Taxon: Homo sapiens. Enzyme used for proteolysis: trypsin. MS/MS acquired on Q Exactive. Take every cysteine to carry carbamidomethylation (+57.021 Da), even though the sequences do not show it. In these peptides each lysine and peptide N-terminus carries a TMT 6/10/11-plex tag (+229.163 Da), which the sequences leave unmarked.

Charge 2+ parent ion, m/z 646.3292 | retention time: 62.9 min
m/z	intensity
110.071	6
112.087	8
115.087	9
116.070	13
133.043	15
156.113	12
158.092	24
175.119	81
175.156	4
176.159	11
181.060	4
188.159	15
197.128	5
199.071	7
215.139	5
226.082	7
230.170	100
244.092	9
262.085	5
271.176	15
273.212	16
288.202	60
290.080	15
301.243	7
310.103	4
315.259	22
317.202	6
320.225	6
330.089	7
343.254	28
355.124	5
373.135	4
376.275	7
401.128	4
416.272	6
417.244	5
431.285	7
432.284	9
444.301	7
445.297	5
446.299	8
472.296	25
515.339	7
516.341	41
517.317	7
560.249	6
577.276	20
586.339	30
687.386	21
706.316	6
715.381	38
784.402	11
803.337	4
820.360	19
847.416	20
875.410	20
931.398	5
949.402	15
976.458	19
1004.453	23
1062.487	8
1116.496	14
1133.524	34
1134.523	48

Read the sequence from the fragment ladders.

Precursor (2+) at m/z 646.3292: neutral mass 1290.644 Da.

With water plus a proton (19.018) as the starting point, the y ladder from the C-terminus reads:
y1 175.119: +156.101 = R
y2 288.202: +113.083 = L/I
y3 417.244: +129.042 = E
y4 577.276: +160.032 = C(+57.02)
y5 706.316: +129.040 = E
y6 820.360: +114.044 = N
y7 949.402: +129.042 = E
Step from the last y ion to MH+: 342.25 = L/I with the terminal +229.16

The b ions, taken from the N-terminus, build up from a proton (1.007):
b1 343.254: +342.247 = L/I with the terminal +229.16
b2 472.296: +129.042 = E
b3 586.339: +114.043 = N
b4 715.381: +129.042 = E
b5 875.410: +160.029 = C(+57.02)
b6 1004.453: +129.043 = E
Subtract the last b ion from the whole peptide (MH+, less water): 269.19 = a gap that could be L/I + R

Record: peptide LENECEIR, matched; mass 1290.644 Da, calculated. Caveat: nothing in these steps tells L from I.

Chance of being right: 0.99
Peak labels: {"175.12": "y1", "288.20": "y2", "417.24": "y3", "577.28": "y4", "706.32": "y5", "820.36": "y6", "949.40": "y7", "343.25": "b1", "472.30": "b2", "586.34": "b3", "715.38": "b4", "875.41": "b5", "1004.45": "b6", "158.09": "y1-NH3", "271.18": "y2-NH3", "560.25": "y4-NH3", "803.34": "y6-NH3", "931.40": "y7-H2O", "315.26": "a1", "444.30": "a2", "687.39": "a4", "847.42": "a5", "976.46": "a6", "226.08": "int EN-H2O", "244.09": "int EN", "262.09": "int EC-CO", "290.08": "int EC", "355.12": "int ENE-H2O", "373.14": "int ENE", "112.09": "Imm-R-NH3", "133.04": "Imm-C(cam)", "230.17": "tag ion"}